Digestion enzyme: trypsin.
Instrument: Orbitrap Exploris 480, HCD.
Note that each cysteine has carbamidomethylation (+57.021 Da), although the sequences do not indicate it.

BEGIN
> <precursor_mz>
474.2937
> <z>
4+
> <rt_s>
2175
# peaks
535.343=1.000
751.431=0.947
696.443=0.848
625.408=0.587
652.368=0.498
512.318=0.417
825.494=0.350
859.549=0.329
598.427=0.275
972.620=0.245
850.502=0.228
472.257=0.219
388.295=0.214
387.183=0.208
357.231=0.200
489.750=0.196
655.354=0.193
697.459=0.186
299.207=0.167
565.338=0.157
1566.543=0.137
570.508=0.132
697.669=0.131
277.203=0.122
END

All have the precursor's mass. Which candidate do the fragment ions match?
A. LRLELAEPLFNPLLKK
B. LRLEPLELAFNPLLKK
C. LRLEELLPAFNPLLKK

(A)

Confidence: 99%
Peak labels: y9³⁺ = 357.231; y3 = 388.295; internal-PLFN = 472.257; b4 = 512.318; y9²⁺ = 535.343; y5 = 598.427; b5 = 625.408; b6 = 696.443; b7 = 825.494; y7 = 859.549; y8 = 972.620